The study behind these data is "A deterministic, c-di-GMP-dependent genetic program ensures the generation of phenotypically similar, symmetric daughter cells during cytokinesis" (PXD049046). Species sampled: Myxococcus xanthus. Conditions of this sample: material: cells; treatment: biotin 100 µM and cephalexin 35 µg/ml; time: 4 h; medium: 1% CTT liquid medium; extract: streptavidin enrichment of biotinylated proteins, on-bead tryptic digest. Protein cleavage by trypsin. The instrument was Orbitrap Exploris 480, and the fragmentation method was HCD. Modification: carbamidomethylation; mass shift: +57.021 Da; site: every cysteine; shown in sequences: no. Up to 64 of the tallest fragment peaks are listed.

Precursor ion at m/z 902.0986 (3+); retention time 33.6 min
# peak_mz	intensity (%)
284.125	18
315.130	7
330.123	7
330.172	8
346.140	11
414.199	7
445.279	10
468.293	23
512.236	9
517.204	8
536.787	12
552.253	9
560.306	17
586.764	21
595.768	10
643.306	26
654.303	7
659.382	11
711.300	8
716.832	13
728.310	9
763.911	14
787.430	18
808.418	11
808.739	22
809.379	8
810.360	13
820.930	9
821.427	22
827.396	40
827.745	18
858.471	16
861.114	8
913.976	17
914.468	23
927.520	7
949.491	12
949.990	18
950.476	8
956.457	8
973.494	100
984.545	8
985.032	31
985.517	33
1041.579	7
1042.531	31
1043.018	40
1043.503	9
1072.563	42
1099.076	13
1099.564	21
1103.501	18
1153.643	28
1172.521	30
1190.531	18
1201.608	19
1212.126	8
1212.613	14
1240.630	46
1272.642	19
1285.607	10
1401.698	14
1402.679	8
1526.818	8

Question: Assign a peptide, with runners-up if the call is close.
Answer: QGLAQDDVFESIEAEVN[+0.9840]AQVDQAVK (prob. 99%)

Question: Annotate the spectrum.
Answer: 315.130: internal AQD; 414.199: internal VN[+0.9840]AQ; 445.279: y4; 536.787: y10++; 560.306: y5; 659.382: y6; 711.300: b7-NH3; 787.430: y7; 809.379: b8-H2O; 810.360: b8-NH3; 827.396: b8; 858.471: y8; 956.457: b9-H2O; 973.494: y9; 1072.563: y10; 1103.501: b10; 1172.521: b11-H2O; 1190.531: b11; 1201.608: y11; 1272.642: y12; 1285.607: b12-H2O; 1401.698: y13

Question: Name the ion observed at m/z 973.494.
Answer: The ion observed at m/z 973.494 is y9. It represents the last 9 residues (NAQVDQAVK), charge 1+.